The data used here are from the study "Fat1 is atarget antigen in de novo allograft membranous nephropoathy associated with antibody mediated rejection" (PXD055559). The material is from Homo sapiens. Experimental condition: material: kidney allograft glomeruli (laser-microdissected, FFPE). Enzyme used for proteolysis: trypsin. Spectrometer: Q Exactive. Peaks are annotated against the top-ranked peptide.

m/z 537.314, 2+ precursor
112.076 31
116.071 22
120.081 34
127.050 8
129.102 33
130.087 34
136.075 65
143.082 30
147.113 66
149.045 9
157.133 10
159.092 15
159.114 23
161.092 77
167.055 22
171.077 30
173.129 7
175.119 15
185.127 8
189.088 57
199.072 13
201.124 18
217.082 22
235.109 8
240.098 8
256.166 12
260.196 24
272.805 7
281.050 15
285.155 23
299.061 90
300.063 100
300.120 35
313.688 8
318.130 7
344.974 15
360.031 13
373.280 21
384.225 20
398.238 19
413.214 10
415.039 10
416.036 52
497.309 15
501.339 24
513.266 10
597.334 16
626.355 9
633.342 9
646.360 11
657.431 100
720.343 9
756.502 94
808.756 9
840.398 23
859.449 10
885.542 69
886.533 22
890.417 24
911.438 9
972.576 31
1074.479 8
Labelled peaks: 129.10 is y1-H2O; 130.09 is y1-NH3; 147.11 is y1; 161.09 is a2; 171.08 is b2-H2O; 189.09 is b2; 199.07 is internal-SE-H2O; 217.08 is internal-SE; 256.17 is internal-VK(fo); 260.20 is y2; 285.16 is internal-K(fo)Q; 300.12 is b3-H2O; 318.13 is b3; 373.28 is y3; 384.23 is internal-VK(fo)Q; 398.24 is internal-K(fo)QL; 497.31 is internal-VK(fo)QL; 501.34 is y4; 513.27 is internal-EVK(fo)Q; 657.43 is y5; 756.50 is y6; 885.54 is y7; 972.58 is y8
What it could be:
1. TSEVK(fo)QLIK, high
Modifications: formylation on K5
Monoisotopic mass: 1072.6128 Da
Explained intensity: 51%
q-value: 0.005
Species: Homo sapiens
Precursor neutral mass: 1072.613 Da
Order not shown by the fragments: none